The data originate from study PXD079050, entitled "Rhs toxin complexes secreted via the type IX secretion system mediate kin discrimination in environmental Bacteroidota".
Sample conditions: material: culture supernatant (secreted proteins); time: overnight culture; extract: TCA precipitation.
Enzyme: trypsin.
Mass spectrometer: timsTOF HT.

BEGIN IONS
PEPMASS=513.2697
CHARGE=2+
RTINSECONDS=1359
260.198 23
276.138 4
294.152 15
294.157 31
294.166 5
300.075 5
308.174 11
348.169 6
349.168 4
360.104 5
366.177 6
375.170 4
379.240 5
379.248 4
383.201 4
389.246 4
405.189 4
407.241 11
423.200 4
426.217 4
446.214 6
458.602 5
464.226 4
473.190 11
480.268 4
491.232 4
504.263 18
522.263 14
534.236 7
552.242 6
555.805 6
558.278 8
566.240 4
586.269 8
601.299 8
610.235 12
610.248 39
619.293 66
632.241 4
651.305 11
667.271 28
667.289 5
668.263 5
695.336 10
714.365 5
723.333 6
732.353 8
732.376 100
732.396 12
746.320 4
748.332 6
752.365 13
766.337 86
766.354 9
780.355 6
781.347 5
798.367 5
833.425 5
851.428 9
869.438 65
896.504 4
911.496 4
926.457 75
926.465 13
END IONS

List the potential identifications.
  VGHIDEDLK (prob. 0.99)

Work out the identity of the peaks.
260.198 -> y2 | 294.157 -> b3 | 308.174 -> int. GHI | 360.104 -> int. DED | 366.177 -> int. HID | 379.248 -> a4 | 407.241 -> b4 | 423.200 -> int. GHID | 426.217 -> y7-H2O(2+) | 473.190 -> int. IDED | 504.263 -> y4 | 522.263 -> b5 | 619.293 -> y5 | 651.305 -> b6 | 714.365 -> y6-H2O | 732.376 -> y6 | 748.332 -> b7-H2O | 766.337 -> b7 | 851.428 -> y7-H2O | 869.438 -> y7 | 926.457 -> y8

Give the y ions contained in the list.
y2, y4, y5, y6, y7 and y8.